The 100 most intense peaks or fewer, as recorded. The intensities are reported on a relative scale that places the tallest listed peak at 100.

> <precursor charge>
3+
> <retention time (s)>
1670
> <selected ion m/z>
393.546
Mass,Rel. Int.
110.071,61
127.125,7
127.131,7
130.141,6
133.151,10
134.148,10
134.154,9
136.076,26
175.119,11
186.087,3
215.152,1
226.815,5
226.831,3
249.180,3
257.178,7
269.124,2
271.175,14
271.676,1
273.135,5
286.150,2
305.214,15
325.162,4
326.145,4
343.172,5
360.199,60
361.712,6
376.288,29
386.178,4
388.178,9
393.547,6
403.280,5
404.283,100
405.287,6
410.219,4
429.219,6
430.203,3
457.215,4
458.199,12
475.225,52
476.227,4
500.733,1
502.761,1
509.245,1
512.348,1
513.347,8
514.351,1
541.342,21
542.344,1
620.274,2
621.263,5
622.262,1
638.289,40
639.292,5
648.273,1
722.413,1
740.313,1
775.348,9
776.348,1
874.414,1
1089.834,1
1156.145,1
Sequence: [TMTpro]-VHYN[Deamidated]GQR
Reliability: confident, 99%
Modified residues: a TMTpro tag on the N-terminus and deamidation on N4; Calculated monoisotopic mass: 1177.6165 Da; Share of listed intensity explained: 89%; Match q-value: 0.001; Precursor neutral mass: 1177.616 Da; Stretches of unproven order: G5-Q6
Fragment ions:
- 110.071: immonium H
- 127.125: reporter
- 127.131: reporter
- 130.141: reporter
- 133.151: reporter
- 134.148: reporter
- 134.154: reporter
- 136.076: immonium Y
- 175.119: y1
- 186.087: internal-GQ
- 271.175: b2²⁺
- 271.676: b2²⁺+i
- 286.150: y2-NH3
- 305.214: intact tag
- 343.172: y3-NH3
- 360.199: y3
- 376.288: a1
- 388.178: y6²⁺
- 393.547: precursor³⁺
- 404.283: b1
- 405.287: b1+i
- 410.219: b4²⁺
- 457.215: y4-H2O
- 458.199: y4-NH3
- 475.225: y4
- 476.227: y4+i
- 502.761: b6²⁺
- 513.347: a2
- 514.351: a2+i
- 541.342: b2
- 542.344: b2+i
- 621.263: y5-NH3
- 622.262: y5-NH3+i
- 638.289: y5
- 639.292: y5+i
- 775.348: y6
- 776.348: y6+i

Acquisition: Enzyme used for proteolysis: trypsin. The spectra were recorded on Orbitrap Fusion Lumos.